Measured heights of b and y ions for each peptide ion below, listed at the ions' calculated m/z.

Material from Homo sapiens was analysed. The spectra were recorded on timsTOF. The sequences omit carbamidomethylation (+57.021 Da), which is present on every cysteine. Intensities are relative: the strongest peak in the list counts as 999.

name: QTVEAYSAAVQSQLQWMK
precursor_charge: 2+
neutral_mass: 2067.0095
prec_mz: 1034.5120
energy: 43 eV
mz: [458.225,464.233,529.262,592.291,692.325,705.375,779.357,833.434,850.394,920.466,921.431,1020.500,1048.524,1147.593,1148.558,1218.630,1289.667,1376.699,1539.762,1610.800]
y: [999,715,658,641,333,374,471,503,601,609,382,487,374,487,966,471,268,439,885,617]
ion: ["b4","y3","b5","y4","b6","y5","b7","y6","b8","y7","b9","b10","y8","y9","b11","y10","y11","y12","y13","y14"]

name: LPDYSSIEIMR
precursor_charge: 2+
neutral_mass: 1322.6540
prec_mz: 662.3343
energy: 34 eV
mz: [306.159,326.171,419.243,489.234,548.286,576.266,661.370,663.298,748.402,776.383,835.434,905.425,998.498,1113.525,1149.550,1210.577]
y: [187,282,195,232,95,102,470,85,999,66,296,135,298,957,50,164]
ion: ["y2","b3","y3","b4","y4","b5","y5","b6","y6","b7","y7","b8","y8","y9","b10","y10"]

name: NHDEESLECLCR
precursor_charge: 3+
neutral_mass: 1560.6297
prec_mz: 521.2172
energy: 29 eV
mz: [252.109,304.636,335.150,367.136,448.234,496.179,598.258,608.264,625.221,694.266,712.253,724.301,737.307,825.337,850.391,937.423,954.380,1114.411]
y: [159,193,241,47,243,262,72,453,999,169,489,150,366,45,95,114,121,125]
ion: ["b2","y4 2+","y2","b3","y3","b4","y9 2+","y4","b5","b11 2+","b6","y11 2+","y5","b7","y6","y7","b8","b9"]